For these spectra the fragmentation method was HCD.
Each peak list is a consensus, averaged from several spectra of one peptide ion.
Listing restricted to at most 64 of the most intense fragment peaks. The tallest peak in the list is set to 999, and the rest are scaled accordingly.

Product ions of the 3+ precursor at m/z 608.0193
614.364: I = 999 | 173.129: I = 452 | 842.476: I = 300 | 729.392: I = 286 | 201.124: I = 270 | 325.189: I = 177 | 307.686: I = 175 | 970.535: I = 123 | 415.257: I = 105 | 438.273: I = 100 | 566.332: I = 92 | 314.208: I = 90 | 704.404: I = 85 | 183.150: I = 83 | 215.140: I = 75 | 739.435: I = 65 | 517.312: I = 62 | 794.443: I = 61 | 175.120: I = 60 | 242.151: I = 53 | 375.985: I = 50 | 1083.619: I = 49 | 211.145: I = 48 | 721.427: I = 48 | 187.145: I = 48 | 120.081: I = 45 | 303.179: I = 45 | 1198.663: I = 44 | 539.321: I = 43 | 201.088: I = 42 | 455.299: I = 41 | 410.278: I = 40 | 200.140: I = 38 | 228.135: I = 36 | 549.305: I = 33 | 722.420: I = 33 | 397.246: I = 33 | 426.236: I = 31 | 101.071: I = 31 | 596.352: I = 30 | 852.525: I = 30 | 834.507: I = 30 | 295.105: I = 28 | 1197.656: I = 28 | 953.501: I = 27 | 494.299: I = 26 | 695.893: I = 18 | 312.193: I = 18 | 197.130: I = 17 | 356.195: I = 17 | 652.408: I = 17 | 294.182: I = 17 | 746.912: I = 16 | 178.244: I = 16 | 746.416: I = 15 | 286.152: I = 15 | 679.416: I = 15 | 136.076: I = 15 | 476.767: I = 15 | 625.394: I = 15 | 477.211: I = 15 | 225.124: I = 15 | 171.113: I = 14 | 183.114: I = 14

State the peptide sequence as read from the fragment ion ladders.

Precursor m/z = 608.0193, charge = 3+, neutral mass = 1821.036 Da.

y ladder from the C-terminus, baseline water + proton = 19.018:
y1 175.120: +156.102 = R
y2 303.179: +128.059 = Q
y4 517.312: +214.133 = a gap consistent with L/I + T
y5 614.364: +97.052 = P
y6 729.392: +115.028 = D
y7 842.476: +113.084 = L/I
y8 970.535: +128.059 = Q
y9 1083.619: +113.084 = L/I
y10 1197.656: +114.037 = N
MH+ exceeds the last y ion by 624.39, corresponding to a stretch that the mass alone does not identify

b ions, from the N-terminus, starting at a proton (1.007):
b2 201.124: +200.117 = a gap consistent with L/I + S, or T + V
b3 314.208: +113.084 = L/I
b4 415.257: +101.049 = T
b6 625.394: +210.137 = a gap consistent with L/I + P
b7 739.435: +114.041 = N
b8 852.525: +113.090 = L/I

Partial sequence: [gap 200.117]LT[gap 210.137]NLQLDP[gap 214.133]QR. Each L may be isoleucine.

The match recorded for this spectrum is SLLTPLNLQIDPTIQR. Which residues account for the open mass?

200.117 Da is SL, whose residues add up to 200.116.
210.137 Da is PL, whose residues add up to 210.137.
214.133 Da is TI, whose residues add up to 214.132.
Its calculated mass is 1821.036 Da, and the precursor gives 1821.036.

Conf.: 0.99
Peak identities:
m/z 101.07: imm. Q
m/z 173.13: a2
m/z 175.12: y1
m/z 183.11: b2-H2O
m/z 183.15: int PL-CO
m/z 187.15: int LT-CO
m/z 197.13: int LT-H2O
m/z 200.14: int LN-CO
m/z 201.12: b2
m/z 211.15: int PL
m/z 215.14: int LT
m/z 228.14: int LN
m/z 242.15: int LQ
m/z 286.15: y2-NH3
m/z 294.18: int LTP-H2O
m/z 303.18: y2
m/z 307.69: y5(2+)
m/z 312.19: int LTP
m/z 314.21: b3
m/z 325.19: int PLN
m/z 356.20: y6-H2O(2+)
m/z 397.25: b4-H2O
m/z 415.26: b4
m/z 426.24: int TPLN
m/z 438.27: int PLNL
m/z 476.77: y8-H2O(2+)
m/z 494.30: b5-H2O
m/z 517.31: y4
m/z 566.33: int PLNLQ
m/z 596.35: y5-H2O
m/z 614.36: y5
m/z 625.39: b6
m/z 679.42: int PLNLQI
m/z 695.89: y12-NH3(2+)
m/z 704.40: y12(2+)
m/z 721.43: b7-H2O
m/z 722.42: b7-H2O isotope
m/z 729.39: y6
m/z 739.44: b7
m/z 746.42: y13-NH3(2+)
m/z 746.91: y13-NH3(2+) isotope
m/z 834.51: b8-H2O
m/z 842.48: y7
m/z 852.53: b8
m/z 953.50: y8-NH3
m/z 970.54: y8
m/z 1083.62: y9
m/z 1197.66: y10